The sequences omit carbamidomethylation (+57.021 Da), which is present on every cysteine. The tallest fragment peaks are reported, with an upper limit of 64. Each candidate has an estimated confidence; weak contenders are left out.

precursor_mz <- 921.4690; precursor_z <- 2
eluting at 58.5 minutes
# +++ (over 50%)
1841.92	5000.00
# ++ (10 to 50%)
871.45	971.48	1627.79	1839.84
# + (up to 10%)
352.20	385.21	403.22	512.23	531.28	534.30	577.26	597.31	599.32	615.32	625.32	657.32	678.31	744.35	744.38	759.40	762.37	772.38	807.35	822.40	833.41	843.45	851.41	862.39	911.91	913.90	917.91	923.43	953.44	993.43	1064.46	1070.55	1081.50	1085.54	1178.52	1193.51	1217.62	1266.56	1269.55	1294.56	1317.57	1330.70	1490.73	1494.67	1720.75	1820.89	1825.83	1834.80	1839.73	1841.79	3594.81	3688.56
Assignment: TIHCLFVPDEEIGGVR (fairly high, 90%)
Modified residues: only the fixed ones
Formula: C81H128N22O25S
Error: +5.0 ppm
Explained intensity: 56%
Bond coverage: 7 of 15
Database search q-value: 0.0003
Neutral mass: 1840.923 Da
Explained peaks:
b_3: 352.20
b_4: 512.23
b_5: 625.32
a_6: 744.38
y_7: 759.40
b_6: 772.38
a_7: 843.45
b_7: 871.45
y_9: 971.48
y_10: 1070.55
y_11: 1217.62
y_12: 1330.70
y_13: 1490.73
y_14: 1627.79
precursor: 1841.92
Probably co-isolated: STLTFTEAWETDNNSK, charge 2, m/z 922.42; its peaks: b_4 403.22, y_5 577.26, y_6 678.31, y_7 807.35, b_8 851.41, y_8 993.43, y_9 1064.46, y_10 1193.51, y_11 1294.56

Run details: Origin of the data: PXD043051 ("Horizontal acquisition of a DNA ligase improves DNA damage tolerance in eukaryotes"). organism=Adineta vaga. The sample: material: whole animal soluble protein extract. Cleavage enzyme: trypsin. The data come from timsTOF Pro.